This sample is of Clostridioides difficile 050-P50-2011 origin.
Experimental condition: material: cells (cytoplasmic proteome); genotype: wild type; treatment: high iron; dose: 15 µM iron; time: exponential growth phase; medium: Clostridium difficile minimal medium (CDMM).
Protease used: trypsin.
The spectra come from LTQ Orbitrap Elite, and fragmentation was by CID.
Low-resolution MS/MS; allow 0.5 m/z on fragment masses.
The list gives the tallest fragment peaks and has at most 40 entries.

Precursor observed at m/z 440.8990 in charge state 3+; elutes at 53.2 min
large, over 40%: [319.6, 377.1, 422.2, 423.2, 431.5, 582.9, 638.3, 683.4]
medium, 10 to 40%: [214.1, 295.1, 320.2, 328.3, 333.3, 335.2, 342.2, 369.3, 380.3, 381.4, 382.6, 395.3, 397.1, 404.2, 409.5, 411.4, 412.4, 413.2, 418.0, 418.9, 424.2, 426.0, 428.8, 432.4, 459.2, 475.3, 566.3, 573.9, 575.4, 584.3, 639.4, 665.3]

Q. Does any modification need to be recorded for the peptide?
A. Negative.

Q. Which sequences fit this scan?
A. GVYYTVYAGSLK [confident]

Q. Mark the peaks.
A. 319.6 (y6^2) | 333.3 (b6-18^2) | 342.2 (b6^2) | 369.3 (y7^2) | 404.2 (y4) | 459.2 (b8^2) | 475.3 (y5) | 566.3 (b5-18) | 582.9 (y10^2) | 584.3 (b5) | 638.3 (y6) | 639.4 (y6+i) | 683.4 (b6)

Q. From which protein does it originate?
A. SPOR domain-containing protein (KRQ00_003633, A0A9P4DBA7), residues 724 to 735; it is shared, with other genes numbering 6.

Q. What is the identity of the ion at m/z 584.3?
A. m/z 584.3 is due to b5, that is, the first 5 residues (GVYYT), charge 1+.

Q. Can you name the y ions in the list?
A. y4, y5, y6, y7 and y10.